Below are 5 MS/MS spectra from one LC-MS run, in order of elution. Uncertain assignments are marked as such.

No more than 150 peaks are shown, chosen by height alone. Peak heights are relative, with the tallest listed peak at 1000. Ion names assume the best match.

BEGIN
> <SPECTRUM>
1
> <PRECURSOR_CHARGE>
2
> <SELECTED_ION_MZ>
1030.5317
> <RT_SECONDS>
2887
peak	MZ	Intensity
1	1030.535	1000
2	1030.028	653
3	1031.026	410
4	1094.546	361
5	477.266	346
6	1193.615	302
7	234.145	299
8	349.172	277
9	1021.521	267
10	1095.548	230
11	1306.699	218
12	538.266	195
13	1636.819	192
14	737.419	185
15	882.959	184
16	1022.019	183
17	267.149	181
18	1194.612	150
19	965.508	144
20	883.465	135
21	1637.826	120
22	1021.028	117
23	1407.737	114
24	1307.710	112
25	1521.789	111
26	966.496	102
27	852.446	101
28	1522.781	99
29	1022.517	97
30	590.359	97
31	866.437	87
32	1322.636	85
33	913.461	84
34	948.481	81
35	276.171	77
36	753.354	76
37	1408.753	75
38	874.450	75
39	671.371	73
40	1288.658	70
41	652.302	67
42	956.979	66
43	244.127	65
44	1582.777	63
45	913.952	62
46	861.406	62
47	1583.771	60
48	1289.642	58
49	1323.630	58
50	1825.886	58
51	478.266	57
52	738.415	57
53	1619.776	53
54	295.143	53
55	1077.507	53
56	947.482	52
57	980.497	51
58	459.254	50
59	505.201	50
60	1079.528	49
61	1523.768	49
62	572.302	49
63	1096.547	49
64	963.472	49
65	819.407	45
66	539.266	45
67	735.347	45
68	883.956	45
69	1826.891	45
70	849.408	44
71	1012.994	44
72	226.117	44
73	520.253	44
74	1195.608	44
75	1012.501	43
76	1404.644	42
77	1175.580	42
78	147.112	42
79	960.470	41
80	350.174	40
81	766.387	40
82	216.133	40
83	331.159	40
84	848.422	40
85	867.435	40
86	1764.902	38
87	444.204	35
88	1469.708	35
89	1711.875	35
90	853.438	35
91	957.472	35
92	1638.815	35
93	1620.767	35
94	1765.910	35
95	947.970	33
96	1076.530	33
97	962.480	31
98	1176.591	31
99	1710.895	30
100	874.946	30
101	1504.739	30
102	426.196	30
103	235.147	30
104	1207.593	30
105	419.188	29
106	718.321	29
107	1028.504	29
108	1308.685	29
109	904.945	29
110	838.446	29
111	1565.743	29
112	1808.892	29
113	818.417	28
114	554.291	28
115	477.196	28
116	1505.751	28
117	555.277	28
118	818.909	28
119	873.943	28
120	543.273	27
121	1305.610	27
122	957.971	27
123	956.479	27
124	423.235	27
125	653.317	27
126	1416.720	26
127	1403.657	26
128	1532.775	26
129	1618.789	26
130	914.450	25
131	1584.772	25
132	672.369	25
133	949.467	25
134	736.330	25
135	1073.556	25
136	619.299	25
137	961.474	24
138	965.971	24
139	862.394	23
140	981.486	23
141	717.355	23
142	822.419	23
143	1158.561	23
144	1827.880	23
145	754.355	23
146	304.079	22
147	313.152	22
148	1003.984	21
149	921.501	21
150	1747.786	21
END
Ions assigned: 147.112 = y1+ +K, 234.145 = y2+ +S, 349.172 = y3+ +D, 477.266 = y4+ +K, 590.359 = y5+ +I, 737.419 = y6+ +F, 852.446 = y7+ +D, 980.497 = y8+ +Q, 1094.546 = y9+ +N, 1193.615 = y10+ +V, 1306.699 = y11+ +L, 1407.737 = y12+ +T, 1521.789 = y13+ +N, 1636.819 = y14+ +D, 1764.902 = y15+ +K, 882.959 = y15++, 956.479 = y16++ +F, 295.143 = b2+ +FF, 423.235 = b3+ +K, 538.266 = b4+ +D, 652.302 = b5+ +N, 753.354 = b6+ +T, 866.437 = b7+ +L, 965.508 = b8+ +V, 1207.593 = b10+ +NQ, 1322.636 = b11+ +D, 1469.708 = b12+ +F, 735.347 = b12++, 1582.777 = b13+ +I, 1710.895 = b14+ +K, 1825.886 = b15+ +D, 913.461 = b15++, 956.979 = b16++ +S, 216.133 = y2-H2O+, 331.159 = y3-H2O+, 459.254 = y4-H2O+, 962.480 = y8-H2O+, 963.472 = y8-NH3+, 1076.530 = y9-H2O+, 1077.507 = y9-NH3+, 1504.739 = y13-NH3+, 1618.789 = y14-H2O+, 1619.776 = y14-NH3+, 873.943 = y15-H2O++, 874.450 = y15-NH3++, 520.253 = b4-H2O+, 736.330 = b6-NH3+, 848.422 = b7-H2O+, 849.408 = b7-NH3+, 947.482 = b8-H2O+, 948.481 = b8-NH3+, 1305.610 = b11-NH3+, 653.317 = b11-NH3++, 1565.743 = b13-NH3+, 1808.892 = b15-NH3+, 904.945 = b15-NH3++, 947.970 = b16-H2O++, 267.149 = a2+, 838.446 = a7+, 1021.028 = prec-H2O++, 1021.521 = prec-NH3++, 1030.028 = prec++, 244.127 = int(KD), 276.171 = int(FK), 505.201 = int(NQDF), 235.147 = y2+ iso1, 350.174 = y3+ iso1, 478.266 = y4+ iso1, 539.266 = b4+ iso1, 754.355 = b6+ iso1, 867.435 = b7+ iso1, 874.946 = y15-NH3++ iso1, 883.465 = y15++ iso1, 1022.019 = prec-NH3++ iso1, 1022.517 = prec-NH3++ iso2, 1030.535 = prec++ iso1, 1095.548 = y9+ iso1, 1096.547 = y9+ iso2, 1194.612 = y10+ iso1, 1195.608 = y10+ iso2, 1307.710 = y11+ iso1, 1323.630 = b11+ iso1, 1505.751 = y13-NH3+ iso1, 1522.781 = y13+ iso1, 1583.771 = b13+ iso1, 1584.772 = b13+ iso2, 1620.767 = y14-NH3+ iso1, 1637.826 = y14+ iso1, 1765.910 = y15+ iso1, 1826.891 = b15+ iso1, 1827.880 = b15+ iso2
First choice: FFKDNTLVNQDFIKDSK via the M+1 peak (confidence 99%)
Mods: none | Matched intensity: 79% | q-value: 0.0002 | Residues the ladder does not order: none

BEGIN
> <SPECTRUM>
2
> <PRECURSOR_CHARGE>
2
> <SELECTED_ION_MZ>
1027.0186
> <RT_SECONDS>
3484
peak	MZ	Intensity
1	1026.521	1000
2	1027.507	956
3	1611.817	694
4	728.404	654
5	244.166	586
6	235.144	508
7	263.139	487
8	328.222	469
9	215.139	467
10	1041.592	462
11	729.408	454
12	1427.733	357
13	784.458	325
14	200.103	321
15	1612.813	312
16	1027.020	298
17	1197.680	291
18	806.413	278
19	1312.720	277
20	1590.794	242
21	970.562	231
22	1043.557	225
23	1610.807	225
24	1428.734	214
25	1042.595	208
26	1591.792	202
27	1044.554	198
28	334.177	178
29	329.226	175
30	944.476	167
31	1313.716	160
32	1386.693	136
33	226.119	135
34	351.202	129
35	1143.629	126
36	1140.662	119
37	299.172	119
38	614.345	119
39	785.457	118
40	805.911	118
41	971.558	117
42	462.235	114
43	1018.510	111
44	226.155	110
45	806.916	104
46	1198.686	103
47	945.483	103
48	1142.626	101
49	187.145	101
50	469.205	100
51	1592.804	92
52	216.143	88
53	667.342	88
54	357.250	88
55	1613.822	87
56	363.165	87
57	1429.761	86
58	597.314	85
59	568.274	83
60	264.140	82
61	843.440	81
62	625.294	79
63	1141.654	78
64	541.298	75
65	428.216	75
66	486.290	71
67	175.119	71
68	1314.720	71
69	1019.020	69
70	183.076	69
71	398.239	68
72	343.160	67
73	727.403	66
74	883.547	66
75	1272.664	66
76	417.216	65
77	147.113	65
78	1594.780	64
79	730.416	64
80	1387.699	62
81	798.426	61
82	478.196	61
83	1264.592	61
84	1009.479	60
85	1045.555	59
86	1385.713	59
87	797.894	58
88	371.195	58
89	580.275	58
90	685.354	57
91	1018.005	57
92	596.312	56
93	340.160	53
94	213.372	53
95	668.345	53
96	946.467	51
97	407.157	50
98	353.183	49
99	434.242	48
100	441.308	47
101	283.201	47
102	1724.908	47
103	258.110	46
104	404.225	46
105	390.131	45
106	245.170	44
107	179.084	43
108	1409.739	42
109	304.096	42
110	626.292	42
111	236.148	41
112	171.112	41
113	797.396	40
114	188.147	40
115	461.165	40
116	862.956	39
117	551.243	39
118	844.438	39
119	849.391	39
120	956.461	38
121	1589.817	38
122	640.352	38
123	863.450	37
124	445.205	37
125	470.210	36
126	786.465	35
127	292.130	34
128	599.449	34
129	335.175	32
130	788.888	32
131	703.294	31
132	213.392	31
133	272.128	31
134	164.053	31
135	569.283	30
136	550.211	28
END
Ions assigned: 147.113 = y1+ +K, 244.166 = y2+ +P, 357.250 = y3+ +I, 486.290 = y4+ +E, 614.345 = y5+ +Q, 784.458 = y7+ +GL, 970.562 = y9+ +SV, 1041.592 = y10+ +A, 1140.662 = y11+ +V, 1197.680 = y12+ +G, 1312.720 = y13+ +N(+0.98), 1427.733 = y14+ +D, 1590.794 = y15+ +Y, 263.139 = b2+ +YV, 334.177 = b3+ +A, 462.235 = b4+ +Q, 625.294 = b5+ +Y, 226.155 = y2-H2O+, 1409.739 = y14-H2O+, 445.205 = b4-NH3+, 235.144 = a2+, 434.242 = a4+, 1018.005 = prec-NH3++, 1026.521 = prec++, 299.172 = int(VAQ), 343.160 = int(N(+0.98)GVA), 353.183 = int(LQE-H2O), 363.165 = int(AQY), 371.195 = int(LQE), 398.239 = int(VGLQ), 407.157 = int(QYD), 428.216 = int(GLQE), 478.196 = int(AQYD), 236.148 = a2+ iso1, 245.170 = y2+ iso1, 264.140 = b2+ iso1, 785.457 = y7+ iso1, 786.465 = y7+ iso2, 971.558 = y9+ iso1, 1018.510 = prec-NH3++ iso1, 1019.020 = prec-NH3++ iso2, 1027.020 = prec++ iso1, 1042.595 = y10+ iso1, 1198.686 = y12+ iso1, 1313.716 = y13+ iso1, 1314.720 = y13+ iso2, 1428.734 = y14+ iso1, 1591.792 = y15+ iso1, 1592.804 = y15+ iso2
First choice: YVAQYDN(+0.98)GVASVGLQEIPK via the M+1 peak (confidence 90%)
Mods: deamidation on N7 | Matched intensity: 46% | Residues the ladder does not order: Y1-V2, S11-V12, G13-L14

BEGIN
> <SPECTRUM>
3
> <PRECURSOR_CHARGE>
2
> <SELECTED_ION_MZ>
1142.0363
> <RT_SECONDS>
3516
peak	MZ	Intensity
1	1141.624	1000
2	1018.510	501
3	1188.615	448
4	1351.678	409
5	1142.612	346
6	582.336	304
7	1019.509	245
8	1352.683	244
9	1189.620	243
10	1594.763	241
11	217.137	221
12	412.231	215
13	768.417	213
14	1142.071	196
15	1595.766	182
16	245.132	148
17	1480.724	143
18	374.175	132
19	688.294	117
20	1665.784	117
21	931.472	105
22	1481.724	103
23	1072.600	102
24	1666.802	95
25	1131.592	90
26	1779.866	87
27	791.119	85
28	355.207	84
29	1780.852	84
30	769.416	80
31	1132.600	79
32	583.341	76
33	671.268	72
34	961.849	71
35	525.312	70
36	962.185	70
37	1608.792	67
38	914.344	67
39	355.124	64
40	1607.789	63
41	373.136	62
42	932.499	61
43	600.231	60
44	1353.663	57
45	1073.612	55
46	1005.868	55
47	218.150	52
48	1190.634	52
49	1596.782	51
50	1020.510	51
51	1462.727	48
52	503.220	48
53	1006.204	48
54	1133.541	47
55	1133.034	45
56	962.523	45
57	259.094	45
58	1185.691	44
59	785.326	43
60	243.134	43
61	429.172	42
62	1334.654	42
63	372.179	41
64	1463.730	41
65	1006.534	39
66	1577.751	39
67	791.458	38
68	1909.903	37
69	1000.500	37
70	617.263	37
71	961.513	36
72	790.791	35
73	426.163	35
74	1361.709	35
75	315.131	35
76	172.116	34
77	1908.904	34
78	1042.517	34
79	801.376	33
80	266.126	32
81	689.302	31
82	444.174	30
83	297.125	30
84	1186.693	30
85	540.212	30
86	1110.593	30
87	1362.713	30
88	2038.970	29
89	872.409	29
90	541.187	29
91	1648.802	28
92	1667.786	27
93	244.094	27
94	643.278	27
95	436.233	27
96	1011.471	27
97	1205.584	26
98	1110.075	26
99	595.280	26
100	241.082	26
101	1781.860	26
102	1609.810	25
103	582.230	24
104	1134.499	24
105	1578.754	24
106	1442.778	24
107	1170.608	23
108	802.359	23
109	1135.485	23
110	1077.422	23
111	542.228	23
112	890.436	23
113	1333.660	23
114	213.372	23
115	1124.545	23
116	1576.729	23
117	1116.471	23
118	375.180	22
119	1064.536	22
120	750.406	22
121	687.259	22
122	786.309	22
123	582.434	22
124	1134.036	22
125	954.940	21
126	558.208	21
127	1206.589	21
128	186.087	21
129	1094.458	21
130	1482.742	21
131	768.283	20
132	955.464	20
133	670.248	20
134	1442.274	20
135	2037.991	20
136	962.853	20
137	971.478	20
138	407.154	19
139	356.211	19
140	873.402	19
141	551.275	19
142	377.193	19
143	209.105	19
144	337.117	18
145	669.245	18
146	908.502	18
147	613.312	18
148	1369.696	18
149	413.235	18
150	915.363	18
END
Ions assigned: 218.150 = y2+ +AK, 355.207 = y3+ +H, 412.231 = y4+ +G, 525.312 = y5+ +L, 582.336 = y6+ +G, 768.417 = y7+ +W, 931.472 = y8+ +Y, 1018.510 = y9+ +S, 1131.592 = y10+ +I, 1188.615 = y11+ +G, 1351.678 = y12+ +Y, 1480.724 = y13+ +E, 1594.763 = y14+ +N, 1665.784 = y15+ +A, 1779.866 = y16+ +N, 890.436 = y16++, 1908.904 = y17+ +E, 954.940 = y17++, 245.132 = b2+ +ML, 374.175 = b3+ +E, 503.220 = b4+ +E, 617.263 = b5+ +N, 688.294 = b6+ +A, 1094.458 = b9+ +NEY, 1000.500 = y9-H2O+, 1170.608 = y11-H2O+, 1333.660 = y12-H2O+, 1334.654 = y12-NH3+, 1462.727 = y13-H2O+, 1576.729 = y14-H2O+, 1577.751 = y14-NH3+, 1648.802 = y15-NH3+, 600.231 = b5-NH3+, 671.268 = b6-NH3+, 785.326 = b7-NH3+, 914.344 = b8-NH3+, 1077.422 = b9-NH3+, 217.137 = a2+, 1133.034 = prec-NH3++, 186.087 = int(NA), 209.105 = int(HA), 241.082 = int(EE-H2O), 243.134 = int(LE), 244.094 = int(EN), 259.094 = int(EE), 266.126 = int(GHA), 315.131 = int(ENA), 355.124 = int(EEN-H2O), 372.179 = int(LEE), 373.136 = int(EEN), 407.154 = int(NEY), 429.172 = int(ENAN), 444.174 = int(EENA), 356.211 = y3+ iso1, 375.180 = b3+ iso1, 413.235 = y4+ iso1, 583.341 = y6+ iso1, 689.302 = b6+ iso1, 769.416 = y7+ iso1, 1019.509 = y9+ iso1, 1020.510 = y9+ iso2, 1132.600 = y10+ iso1, 1133.541 = prec-NH3++ iso1, 1134.036 = prec-NH3++ iso2, 1189.620 = y11+ iso1, 1352.683 = y12+ iso1, 1463.730 = y13-H2O+ iso1, 1481.724 = y13+ iso1, 1578.754 = y14-NH3+ iso1, 1595.766 = y14+ iso1, 1596.782 = y14+ iso2, 1909.903 = y17+ iso1
First choice: MLEENANEYGISYWGLGHAK via the M+1 peak (confidence 99%)
Mods: none | Matched intensity: 62% | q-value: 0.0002 | Residues the ladder does not order: M1-L2, A19-K20

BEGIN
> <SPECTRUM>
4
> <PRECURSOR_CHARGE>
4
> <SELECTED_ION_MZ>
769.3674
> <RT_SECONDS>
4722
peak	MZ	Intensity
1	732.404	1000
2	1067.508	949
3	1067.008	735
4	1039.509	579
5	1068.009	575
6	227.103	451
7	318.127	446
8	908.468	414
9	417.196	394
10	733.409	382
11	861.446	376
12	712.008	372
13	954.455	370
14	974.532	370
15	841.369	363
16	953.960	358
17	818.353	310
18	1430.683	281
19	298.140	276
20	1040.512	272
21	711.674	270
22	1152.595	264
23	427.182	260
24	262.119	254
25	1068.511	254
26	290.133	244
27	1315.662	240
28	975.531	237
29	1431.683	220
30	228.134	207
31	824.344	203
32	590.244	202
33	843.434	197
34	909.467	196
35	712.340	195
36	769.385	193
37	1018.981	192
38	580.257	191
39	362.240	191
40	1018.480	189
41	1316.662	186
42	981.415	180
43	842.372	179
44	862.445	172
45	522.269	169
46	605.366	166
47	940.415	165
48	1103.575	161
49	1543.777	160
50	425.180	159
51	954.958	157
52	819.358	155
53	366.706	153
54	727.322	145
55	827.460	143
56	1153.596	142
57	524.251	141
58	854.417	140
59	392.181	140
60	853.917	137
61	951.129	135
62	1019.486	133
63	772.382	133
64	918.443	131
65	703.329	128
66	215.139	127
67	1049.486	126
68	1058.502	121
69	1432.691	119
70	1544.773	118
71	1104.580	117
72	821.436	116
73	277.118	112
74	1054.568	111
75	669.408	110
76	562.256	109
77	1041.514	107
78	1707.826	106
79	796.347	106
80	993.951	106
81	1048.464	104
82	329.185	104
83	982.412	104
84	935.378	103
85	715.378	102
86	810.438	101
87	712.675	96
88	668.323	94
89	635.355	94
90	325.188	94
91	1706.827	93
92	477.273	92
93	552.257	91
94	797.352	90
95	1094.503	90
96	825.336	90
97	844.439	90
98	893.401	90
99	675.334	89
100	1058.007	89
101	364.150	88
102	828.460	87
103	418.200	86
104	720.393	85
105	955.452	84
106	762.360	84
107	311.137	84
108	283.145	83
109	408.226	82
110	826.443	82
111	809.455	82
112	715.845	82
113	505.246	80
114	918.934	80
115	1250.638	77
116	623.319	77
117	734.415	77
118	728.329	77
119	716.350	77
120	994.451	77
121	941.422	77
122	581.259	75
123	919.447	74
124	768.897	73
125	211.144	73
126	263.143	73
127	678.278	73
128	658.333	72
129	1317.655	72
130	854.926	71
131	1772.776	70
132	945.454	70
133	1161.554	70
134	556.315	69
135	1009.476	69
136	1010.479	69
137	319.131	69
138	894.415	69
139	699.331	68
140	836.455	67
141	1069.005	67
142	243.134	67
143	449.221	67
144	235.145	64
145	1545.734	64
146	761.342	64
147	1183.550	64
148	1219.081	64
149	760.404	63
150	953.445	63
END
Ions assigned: 362.240 = y3+ +SKK, 605.366 = y5+ +KD, 720.393 = y6+ +D, 821.436 = y7+ +T, 908.468 = y8+ +S, 1039.509 = y9+ +M, 1152.595 = y10+ +I, 1315.662 = y11+ +Y, 658.333 = y11++, 1430.683 = y12+ +D, 715.845 = y12++, 1543.777 = y13+ +L, 772.382 = y13++, 1706.827 = y14+ +Y, 853.917 = y14++, 918.443 = y15++ +E, 953.960 = y16++ +A, 1018.480 = y17++ +E, 1067.008 = y18++ +P, 711.674 = y18+++, 318.127 = b2+ +MW, 417.196 = b3+ +V, 580.257 = b4+ +Y, 727.322 = b5+ +F, 841.369 = b6+ +N, 945.454 = y16-NH3++, 1009.476 = y17-H2O++, 1058.007 = y18-H2O++, 824.344 = b6-NH3+, 290.133 = a2+, 699.331 = a5+, 227.103 = int(PE), 262.119 = int(FN), 283.145 = int(YF-CO), 298.140 = int(PEA), 311.137 = int(YF), 364.150 = int(AEY), 392.181 = int(YLD), 425.180 = int(YFN), 427.182 = int(PEAE), 449.221 = int(WVY), 524.251 = int(VYFN), 590.244 = int(PEAEY), 703.329 = int(PEAEYL), 319.131 = b2+ iso1, 418.200 = b3+ iso1, 581.259 = b4+ iso1, 712.008 = y18+++ iso1, 712.340 = y18+++ iso2, 712.675 = y18+++ iso3, 716.350 = y12++ iso1, 728.329 = b5+ iso1, 842.372 = b6+ iso1, 854.417 = y14++ iso1, 854.926 = y14++ iso2, 909.467 = y8+ iso1, 954.455 = y16++ iso1, 954.958 = y16++ iso2, 955.452 = y16++ iso3, 1018.981 = y17++ iso1, 1019.486 = y17++ iso2, 1040.512 = y9+ iso1, 1041.514 = y9+ iso2, 1058.502 = y18-H2O++ iso1, 1067.508 = y18++ iso1, 1068.009 = y18++ iso2, 1068.511 = y18++ iso3, 1153.596 = y10+ iso1, 1316.662 = y11+ iso1, 1317.655 = y11+ iso2, 1431.683 = y12+ iso1, 1432.691 = y12+ iso2, 1544.773 = y13+ iso1, 1707.826 = y14+ iso1
First choice: MWVYFNVPEAEYLDYIMSTDKDSKK via the M+2 peak (confidence 99%)
Mods: none | Matched intensity: 61% | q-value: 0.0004 | Residues the ladder does not order: M1-W2, K21-D22, S23-K25

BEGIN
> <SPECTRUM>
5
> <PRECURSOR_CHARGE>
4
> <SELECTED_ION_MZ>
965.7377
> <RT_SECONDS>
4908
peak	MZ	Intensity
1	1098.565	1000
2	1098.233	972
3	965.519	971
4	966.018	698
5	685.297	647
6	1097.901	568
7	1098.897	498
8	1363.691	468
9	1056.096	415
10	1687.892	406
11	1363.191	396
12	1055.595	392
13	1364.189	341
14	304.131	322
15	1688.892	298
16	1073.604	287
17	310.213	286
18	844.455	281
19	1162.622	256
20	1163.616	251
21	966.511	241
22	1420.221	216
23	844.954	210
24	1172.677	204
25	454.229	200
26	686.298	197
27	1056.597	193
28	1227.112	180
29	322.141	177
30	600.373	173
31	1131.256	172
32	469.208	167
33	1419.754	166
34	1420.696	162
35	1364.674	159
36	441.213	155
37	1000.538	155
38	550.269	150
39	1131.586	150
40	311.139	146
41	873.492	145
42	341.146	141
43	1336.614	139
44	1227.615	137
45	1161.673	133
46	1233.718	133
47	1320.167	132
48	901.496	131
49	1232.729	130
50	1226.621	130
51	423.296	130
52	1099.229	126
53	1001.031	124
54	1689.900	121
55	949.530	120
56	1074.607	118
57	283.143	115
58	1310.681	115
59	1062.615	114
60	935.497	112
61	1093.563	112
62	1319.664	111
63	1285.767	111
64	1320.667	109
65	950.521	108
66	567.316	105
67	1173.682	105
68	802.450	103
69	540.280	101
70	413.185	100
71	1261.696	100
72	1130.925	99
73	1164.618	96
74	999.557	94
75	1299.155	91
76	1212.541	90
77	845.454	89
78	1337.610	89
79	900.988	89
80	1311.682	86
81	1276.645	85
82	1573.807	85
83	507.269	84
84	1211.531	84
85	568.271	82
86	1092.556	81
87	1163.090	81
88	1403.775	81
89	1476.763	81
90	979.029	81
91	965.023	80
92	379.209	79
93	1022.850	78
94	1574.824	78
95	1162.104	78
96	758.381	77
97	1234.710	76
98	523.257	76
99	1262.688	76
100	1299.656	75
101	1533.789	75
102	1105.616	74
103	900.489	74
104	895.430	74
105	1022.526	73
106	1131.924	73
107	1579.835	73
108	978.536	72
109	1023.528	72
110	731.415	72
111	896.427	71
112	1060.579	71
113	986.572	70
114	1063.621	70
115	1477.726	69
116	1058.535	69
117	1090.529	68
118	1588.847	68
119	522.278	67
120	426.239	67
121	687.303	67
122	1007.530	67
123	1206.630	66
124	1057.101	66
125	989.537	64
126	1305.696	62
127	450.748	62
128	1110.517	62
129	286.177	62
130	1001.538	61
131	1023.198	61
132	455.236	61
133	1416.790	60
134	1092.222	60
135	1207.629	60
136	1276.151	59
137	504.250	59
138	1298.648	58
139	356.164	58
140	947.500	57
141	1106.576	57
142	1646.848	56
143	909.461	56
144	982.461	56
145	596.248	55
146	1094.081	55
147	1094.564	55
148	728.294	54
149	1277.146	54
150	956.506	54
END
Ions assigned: 1110.517 = y10+, 1336.614 = y12+ +PE, 1000.538 = y18++, 1093.563 = y20++ +AD, 1162.104 = y21++ +H, 1226.621 = y22++ +E, 1276.151 = y23++ +V, 1319.664 = y24++ +S, 1363.191 = y25++ +S, 1419.754 = y26++ +I, 1022.526 = y28+++ +NL, 1097.901 = y30+++ +PE, 1130.925 = y31+++ +V, 322.141 = b3+ +GTY, 469.208 = b4+ +F, 568.271 = b5+ +V, 1310.681 = b24++, 956.506 = y17-NH3++, 304.131 = b3-H2O+, 550.269 = b5-H2O+, 441.213 = a4+, 540.280 = a5+, 341.146 = int(PEN), 454.229 = int(PENL), 567.316 = int(PENLI), 455.236 = int(PENL) iso1, 1001.031 = y18++ iso1, 1001.538 = y18++ iso2, 1098.233 = y30+++ iso1, 1098.565 = y30+++ iso2, 1098.897 = y30+++ iso3, 1131.256 = y31+++ iso1, 1131.586 = y31+++ iso2, 1131.924 = y31+++ iso3, 1227.112 = y22++ iso1, 1227.615 = y22++ iso2, 1276.645 = y23++ iso1, 1277.146 = y23++ iso2, 1320.167 = y24++ iso1, 1320.667 = y24++ iso2, 1337.610 = y12+ iso1, 1363.691 = y25++ iso1, 1364.189 = y25++ iso2
First choice: GTYFVPENLISSVEHADALRPLIPEGMTMAEMALR via the M+1 peak (confidence 75%); else GTYFVPEN(+0.98)LISSVEHADALRPLIPEGMTMAEMALR (confidence 15%)
A deamidated peptide is hard to tell from a heavier isotope of the unmodified one.

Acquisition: The origin of the sample is Maribacter sp. MAR_2009_72. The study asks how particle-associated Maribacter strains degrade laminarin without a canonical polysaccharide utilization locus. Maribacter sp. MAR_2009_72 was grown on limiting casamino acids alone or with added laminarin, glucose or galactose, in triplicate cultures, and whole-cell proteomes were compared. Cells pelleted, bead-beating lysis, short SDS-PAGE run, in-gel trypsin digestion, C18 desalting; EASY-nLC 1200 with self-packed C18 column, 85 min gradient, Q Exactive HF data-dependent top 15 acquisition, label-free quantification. Protease used: trypsin. The peptide ions were fragmented by HCD; the mass spectrometer was Q Exactive HF.